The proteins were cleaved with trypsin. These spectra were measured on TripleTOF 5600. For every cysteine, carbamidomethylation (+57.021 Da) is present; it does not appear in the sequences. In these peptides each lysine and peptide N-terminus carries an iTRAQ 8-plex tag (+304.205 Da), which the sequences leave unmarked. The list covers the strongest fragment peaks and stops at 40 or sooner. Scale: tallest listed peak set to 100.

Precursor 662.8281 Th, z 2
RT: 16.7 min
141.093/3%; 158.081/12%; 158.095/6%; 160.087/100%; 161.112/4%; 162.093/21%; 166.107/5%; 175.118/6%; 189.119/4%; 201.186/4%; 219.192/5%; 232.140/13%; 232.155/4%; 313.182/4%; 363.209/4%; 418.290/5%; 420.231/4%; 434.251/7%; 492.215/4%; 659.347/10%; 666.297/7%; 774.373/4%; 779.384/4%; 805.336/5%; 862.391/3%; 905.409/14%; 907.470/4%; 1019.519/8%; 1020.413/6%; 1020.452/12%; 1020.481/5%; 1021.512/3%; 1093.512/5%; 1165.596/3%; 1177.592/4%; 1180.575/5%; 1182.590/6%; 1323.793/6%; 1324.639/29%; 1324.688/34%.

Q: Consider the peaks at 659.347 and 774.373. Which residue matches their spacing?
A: The match is aspartate (D): gap 115.026, residue mass 115.027.

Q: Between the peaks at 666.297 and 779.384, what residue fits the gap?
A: The difference is 113.087, which corresponds to leucine or isoleucine (L/I), residue mass 113.084.

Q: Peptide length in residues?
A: 9 residues in total.

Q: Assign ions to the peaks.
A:
ion	m/z
y1 +R	175.118
y2 +G	232.140
y6	659.347
y7 +D	774.373
y8 +M	905.409
b1 +D	420.231
b3 +MD	666.297
b4 +L	779.384
b7 +QAD	1093.512
y1-NH3	158.095
precursor	1324.639

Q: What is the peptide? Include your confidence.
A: DMDLQADGR (99%)

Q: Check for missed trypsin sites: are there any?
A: None.

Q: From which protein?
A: Thrombomodulin (Thbd, P15306), residues 269 to 277; the same sequence is also encoded elsewhere (other genes: 1).

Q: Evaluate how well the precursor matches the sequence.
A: Computed m/z 662.8271, giving +1.6 ppm error.